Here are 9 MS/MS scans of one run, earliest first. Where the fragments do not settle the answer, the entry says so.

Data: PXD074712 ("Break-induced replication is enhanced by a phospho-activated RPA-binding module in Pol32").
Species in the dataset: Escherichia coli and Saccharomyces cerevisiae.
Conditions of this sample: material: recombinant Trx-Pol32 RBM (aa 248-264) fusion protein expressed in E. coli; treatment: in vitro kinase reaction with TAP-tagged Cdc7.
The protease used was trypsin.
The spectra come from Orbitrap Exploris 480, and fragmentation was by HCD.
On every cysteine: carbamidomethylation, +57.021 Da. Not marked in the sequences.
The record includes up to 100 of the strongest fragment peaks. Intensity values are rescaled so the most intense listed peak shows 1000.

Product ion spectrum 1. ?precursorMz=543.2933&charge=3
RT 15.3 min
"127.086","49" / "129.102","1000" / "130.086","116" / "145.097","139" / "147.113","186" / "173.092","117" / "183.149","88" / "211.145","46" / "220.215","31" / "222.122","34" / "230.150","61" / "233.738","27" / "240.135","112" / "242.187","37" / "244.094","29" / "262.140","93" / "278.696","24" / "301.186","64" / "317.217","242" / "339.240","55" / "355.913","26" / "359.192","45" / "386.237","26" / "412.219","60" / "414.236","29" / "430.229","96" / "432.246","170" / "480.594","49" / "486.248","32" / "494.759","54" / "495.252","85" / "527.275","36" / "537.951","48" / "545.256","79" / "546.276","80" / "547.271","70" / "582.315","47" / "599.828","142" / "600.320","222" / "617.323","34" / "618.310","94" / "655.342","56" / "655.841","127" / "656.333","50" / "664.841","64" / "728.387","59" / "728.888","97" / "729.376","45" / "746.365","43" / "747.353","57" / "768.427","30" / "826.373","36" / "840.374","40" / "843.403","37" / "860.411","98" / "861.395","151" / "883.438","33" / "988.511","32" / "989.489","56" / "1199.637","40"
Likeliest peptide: ATKEPIKNEANN(deam)GLK
Match confidence: 98%
Close rivals: none close
Modifications: deamidation on N12; From protein: Peptidyl-prolyl cis-trans isomerase B (ppiB, P23869); Position in protein: 63-77
Marked peaks:
y1-H2O	129.10
y1-NH3	130.09
a2	145.10
y1	147.11
b2	173.09
y2-H2O	242.19
b3	301.19
y3	317.22
int. PIK	339.24
int. TKE	359.19
b4-H2O	412.22
y4-H2O	414.24
b4	430.23
y4	432.25
y9-NH3++	486.25
y9++	494.76
b5	527.28
y11++	599.83
y6	617.32
y12-H2O++	655.34
y12-NH3++	655.84
b12++	656.33
y13++	728.39
y13++ 13C	728.89
y7	746.37
y8	860.41
y9	988.51

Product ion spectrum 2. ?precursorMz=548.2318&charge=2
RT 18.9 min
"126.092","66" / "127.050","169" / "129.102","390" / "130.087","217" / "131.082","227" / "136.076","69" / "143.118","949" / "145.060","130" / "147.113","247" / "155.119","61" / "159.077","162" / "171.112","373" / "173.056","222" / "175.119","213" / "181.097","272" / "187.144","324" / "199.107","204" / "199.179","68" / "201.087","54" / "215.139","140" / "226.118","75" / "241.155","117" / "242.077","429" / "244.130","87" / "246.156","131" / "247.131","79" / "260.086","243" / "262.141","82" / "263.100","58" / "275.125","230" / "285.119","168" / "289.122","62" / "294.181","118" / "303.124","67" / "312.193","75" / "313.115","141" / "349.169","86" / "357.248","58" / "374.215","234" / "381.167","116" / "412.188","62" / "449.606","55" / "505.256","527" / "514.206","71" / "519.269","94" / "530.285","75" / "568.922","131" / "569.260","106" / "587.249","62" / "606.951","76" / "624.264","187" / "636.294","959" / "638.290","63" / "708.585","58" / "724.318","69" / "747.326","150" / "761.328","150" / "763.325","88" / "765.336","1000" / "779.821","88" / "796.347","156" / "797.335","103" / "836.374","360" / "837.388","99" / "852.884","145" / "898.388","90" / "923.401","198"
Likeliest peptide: GDSAEMMQAR
Match confidence: 99%
Close rivals: none close
Modifications: none; From protein: 23S rRNA (guanine(745)-N(1))-methyltransferase (rlmA, P36999); Position in protein: 49-58
Marked peaks:
a2	145.06
b2	173.06
y1	175.12
b3-H2O	242.08
y2	246.16
b3	260.09
b4-H2O	313.12
y3	374.22
y4	505.26
y5	636.29
y6-H2O	747.33
y6	765.34
y7	836.37
y8	923.40

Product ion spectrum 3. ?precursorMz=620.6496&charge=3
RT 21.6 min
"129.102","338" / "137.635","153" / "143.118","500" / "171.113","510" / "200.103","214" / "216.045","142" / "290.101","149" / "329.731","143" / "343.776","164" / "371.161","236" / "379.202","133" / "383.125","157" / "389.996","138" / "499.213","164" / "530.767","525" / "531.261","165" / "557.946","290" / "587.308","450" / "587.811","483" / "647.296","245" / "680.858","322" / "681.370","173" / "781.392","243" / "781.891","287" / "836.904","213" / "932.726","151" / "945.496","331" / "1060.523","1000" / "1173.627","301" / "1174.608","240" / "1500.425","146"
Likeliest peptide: VAQSDSVIN(deam)GLKEENQK
Match confidence: 90%
Close rivals: none close
Modifications: deamidation on N9; From protein: Uncharacterized protein YgiM (ygiM, P0ADU0); Position in protein: 127-143
Marked peaks:
y1-H2O	129.10
a2	143.12
b2	171.11
int. AQ	200.10
y6-H2O++	379.20
y9++	530.77
y10++	587.31
y10++ 13C	587.81
y5	647.30
y14++	781.39
y14++ 13C	781.89
y15-NH3++	836.90
y8	945.50
y9	1060.52
y10	1173.63

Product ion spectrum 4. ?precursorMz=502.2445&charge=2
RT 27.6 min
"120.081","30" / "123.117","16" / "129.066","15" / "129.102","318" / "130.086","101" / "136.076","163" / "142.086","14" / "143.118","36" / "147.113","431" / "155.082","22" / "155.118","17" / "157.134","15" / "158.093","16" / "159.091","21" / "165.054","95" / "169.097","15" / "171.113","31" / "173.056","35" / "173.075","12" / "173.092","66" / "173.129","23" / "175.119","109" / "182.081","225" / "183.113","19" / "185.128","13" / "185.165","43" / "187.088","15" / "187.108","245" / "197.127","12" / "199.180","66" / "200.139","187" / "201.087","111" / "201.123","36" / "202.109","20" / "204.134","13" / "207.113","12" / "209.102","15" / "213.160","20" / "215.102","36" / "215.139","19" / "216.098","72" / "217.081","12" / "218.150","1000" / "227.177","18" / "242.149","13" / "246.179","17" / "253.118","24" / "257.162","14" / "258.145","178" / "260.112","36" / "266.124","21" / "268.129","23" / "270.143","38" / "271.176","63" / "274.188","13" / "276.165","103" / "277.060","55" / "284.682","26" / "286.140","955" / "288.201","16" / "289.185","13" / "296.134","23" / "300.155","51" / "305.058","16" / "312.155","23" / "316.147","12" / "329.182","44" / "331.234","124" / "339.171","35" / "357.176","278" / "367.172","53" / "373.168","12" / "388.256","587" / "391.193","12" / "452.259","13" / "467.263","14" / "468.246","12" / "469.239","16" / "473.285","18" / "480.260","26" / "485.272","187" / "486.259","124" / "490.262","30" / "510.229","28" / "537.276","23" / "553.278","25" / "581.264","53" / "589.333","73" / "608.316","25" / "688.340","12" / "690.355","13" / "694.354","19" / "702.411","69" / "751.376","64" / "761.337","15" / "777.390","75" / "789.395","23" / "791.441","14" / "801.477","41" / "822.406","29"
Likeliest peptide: DVTGHAIGAY
Match confidence: 85%
Close rivals: anything else - 15%
Modifications: none; From protein: Right origin-binding protein (rob, P0ACI1); Position in protein: 44-53
Marked peaks:
imm(Y)	136.08
y1	182.08
a2	187.11
b2	215.10
y2	253.12
b3	316.15
b4	373.17
b5	510.23
b6	581.26
y7	688.34
b7	694.35
b8	751.38
y8	789.40
b9	822.41

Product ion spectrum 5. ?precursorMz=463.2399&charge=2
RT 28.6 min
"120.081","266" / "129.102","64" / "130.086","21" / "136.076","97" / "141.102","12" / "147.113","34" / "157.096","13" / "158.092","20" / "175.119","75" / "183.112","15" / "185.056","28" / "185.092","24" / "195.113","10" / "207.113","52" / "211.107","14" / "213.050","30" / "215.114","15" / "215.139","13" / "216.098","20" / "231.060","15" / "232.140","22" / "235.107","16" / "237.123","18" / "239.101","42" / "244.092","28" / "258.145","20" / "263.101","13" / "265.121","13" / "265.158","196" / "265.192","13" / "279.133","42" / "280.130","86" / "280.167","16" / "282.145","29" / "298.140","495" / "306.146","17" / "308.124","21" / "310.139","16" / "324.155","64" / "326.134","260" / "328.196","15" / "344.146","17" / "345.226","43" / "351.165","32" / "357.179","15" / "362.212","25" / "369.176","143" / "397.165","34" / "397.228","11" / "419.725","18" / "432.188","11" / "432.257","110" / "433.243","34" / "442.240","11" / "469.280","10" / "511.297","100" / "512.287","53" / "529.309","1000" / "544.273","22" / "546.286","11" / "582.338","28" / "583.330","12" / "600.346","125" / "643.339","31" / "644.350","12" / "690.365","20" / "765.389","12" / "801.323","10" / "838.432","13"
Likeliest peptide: D(-h2o)DLAPSLGR
Match confidence: 40%
Close rivals: DD(-h2o)LAPSLGR - 40%; anything else - 20%
Positional isomers that this scan does not fully resolve.
From protein: UDP-N-acetylmuramate--L-alanyl-gamma-D-glutamyl-meso-2,6-diaminoheptandioate ligase (mpl, P37773); Position in protein: 372-380
Marked peaks under the best match:
int. PS-CO	157.10
y1-NH3	158.09
y1	175.12
a2	185.06
int. PS	185.09
b2	213.05
y2-NH3	215.11
y2	232.14
int. SLG	258.15
y5++	265.16
a3	298.14
b3-H2O	308.12
b3	326.13
y3-NH3	328.20
y3	345.23
y4	432.26
y5-H2O	511.30
y5-NH3	512.29
y5	529.31
y6-H2O	582.34
y6	600.35

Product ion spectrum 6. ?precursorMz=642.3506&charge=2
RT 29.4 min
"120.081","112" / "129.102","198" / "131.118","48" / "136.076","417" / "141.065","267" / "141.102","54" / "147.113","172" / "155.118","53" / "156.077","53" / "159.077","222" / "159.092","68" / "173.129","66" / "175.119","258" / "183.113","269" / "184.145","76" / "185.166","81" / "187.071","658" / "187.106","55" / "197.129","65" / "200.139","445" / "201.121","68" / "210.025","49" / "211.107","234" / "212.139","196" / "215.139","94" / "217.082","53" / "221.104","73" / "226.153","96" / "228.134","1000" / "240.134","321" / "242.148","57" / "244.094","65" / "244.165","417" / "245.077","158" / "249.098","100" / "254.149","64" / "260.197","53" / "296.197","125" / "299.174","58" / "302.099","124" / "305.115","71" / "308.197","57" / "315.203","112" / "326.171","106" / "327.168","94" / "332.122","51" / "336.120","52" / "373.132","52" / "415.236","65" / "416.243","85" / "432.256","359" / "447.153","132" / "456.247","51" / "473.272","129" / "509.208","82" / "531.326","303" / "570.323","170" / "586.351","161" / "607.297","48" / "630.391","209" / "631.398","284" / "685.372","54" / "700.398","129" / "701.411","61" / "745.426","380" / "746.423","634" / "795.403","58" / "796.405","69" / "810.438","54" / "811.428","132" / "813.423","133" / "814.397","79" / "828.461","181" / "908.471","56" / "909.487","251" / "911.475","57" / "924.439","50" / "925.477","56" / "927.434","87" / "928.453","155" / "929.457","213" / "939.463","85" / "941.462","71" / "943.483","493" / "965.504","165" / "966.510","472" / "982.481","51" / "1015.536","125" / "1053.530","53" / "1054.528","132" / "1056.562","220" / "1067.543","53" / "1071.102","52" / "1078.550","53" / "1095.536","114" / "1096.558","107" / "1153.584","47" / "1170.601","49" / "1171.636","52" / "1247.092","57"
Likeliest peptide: LNIDQNLGTAPK
Match confidence: 75%
Close rivals: anything else - 25%
Marked peaks:
y1-H2O	129.10
y1	147.11
a2	200.14
b2-NH3	211.11
y2-H2O	226.15
b2	228.13
y2	244.17
y3	315.20
int. GTAP	327.17
y4	416.24
b4	456.25
y5	473.27
y6	586.35
y7	700.40
y8-H2O	810.44
b7	811.43
y8	828.46
y9-H2O	925.48
y9	943.48
y10	1056.56
y11-NH3	1153.58
y11	1170.60

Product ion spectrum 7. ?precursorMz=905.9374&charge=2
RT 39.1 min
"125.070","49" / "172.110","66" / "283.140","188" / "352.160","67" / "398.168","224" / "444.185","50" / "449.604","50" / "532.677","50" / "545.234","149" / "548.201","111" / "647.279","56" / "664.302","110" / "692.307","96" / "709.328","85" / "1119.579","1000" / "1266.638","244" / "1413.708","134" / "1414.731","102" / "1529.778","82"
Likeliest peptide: PGQDFFPLTVNYQER
Match confidence: 90%
Close rivals: none close
Modifications: none; From protein: Polyribonucleotide nucleotidyltransferase (pnp, Q8X9M3); Position in protein: 52-66
Marked peaks:
b3	283.14
b4	398.17
b5	545.23
b6	692.31
y5	709.33
y9	1119.58
y10	1266.64
y11	1413.71

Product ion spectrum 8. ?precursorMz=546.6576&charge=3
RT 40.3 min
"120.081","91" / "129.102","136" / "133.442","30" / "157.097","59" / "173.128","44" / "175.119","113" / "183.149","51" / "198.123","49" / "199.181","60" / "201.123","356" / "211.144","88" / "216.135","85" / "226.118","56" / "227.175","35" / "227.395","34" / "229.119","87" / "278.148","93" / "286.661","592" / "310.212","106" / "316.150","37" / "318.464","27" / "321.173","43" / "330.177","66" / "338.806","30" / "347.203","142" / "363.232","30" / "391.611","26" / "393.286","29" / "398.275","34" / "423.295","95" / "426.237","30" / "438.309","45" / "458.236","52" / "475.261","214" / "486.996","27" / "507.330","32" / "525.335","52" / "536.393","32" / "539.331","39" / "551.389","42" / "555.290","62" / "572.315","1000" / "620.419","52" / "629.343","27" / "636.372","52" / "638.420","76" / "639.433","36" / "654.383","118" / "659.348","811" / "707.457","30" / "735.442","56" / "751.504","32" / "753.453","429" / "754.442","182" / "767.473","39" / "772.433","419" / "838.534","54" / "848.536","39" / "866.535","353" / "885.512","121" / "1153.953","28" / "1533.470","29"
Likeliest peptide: DLSKPLVLLSPQATR
Match confidence: 99%
Close rivals: none close
Modifications: none; From protein: Bifunctional uridylyltransferase/uridylyl-removing enzyme (glnD, Q8X8Y6); Position in protein: 691-705
Marked peaks:
y1	175.12
int. PL-CO	183.15
int. PQ-CO	198.12
int. LL-CO	199.18
a2	201.12
int. PL	211.14
int. SK	216.14
int. PQ	226.12
int. LL	227.18
b2	229.12
y5-NH3++	278.15
y5++	286.66
int. PLV	310.21
b3	316.15
y6-H2O++	321.17
y6++	330.18
y3	347.20
int. PLVL	423.30
b4-H2O	426.24
int. KPLV	438.31
y4-NH3	458.24
y4	475.26
y5-NH3	555.29
y5	572.32
b6-H2O	636.37
b6	654.38
y6	659.35
b7-H2O	735.44
b7	753.45
y7	772.43
a8	838.53
b8	866.54
y8	885.51

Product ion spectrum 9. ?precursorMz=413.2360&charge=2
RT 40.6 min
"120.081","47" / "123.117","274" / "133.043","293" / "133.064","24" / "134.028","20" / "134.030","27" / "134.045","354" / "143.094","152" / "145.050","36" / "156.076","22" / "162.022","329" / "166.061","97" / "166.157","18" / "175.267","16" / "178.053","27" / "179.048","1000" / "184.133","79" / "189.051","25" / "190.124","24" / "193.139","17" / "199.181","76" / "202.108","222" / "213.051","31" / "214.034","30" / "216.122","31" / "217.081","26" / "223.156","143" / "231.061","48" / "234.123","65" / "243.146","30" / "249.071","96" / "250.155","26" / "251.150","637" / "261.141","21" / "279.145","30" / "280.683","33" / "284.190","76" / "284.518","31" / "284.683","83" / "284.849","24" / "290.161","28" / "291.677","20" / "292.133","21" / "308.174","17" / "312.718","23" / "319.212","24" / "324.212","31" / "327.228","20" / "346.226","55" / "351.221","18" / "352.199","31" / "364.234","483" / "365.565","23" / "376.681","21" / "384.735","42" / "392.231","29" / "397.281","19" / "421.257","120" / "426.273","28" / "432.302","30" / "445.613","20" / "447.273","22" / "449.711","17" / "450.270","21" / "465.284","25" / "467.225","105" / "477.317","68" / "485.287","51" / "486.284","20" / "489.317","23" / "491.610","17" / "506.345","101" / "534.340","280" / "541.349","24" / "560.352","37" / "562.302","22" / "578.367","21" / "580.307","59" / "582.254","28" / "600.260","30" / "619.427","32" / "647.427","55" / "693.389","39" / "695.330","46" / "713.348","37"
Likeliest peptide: IHILGIC
Match confidence: 90%
Close rivals: none close
Modifications: only the fixed ones; From protein: UDP-N-acetylmuramate--L-alanyl-gamma-D-glutamyl-meso-2,6-diaminoheptandioate ligase (mpl, P37773); Position in protein: 3-9
Marked peaks:
imm(C(cam))	133.04
y1	179.05
a2	223.16
b2	251.15
y2	292.13
b6++	324.21
b3-H2O	346.23
b3	364.23
int. ILGI	397.28
int. HILG	421.26
b4	477.32
a5	506.35
b5	534.34
a6	619.43
b6	647.43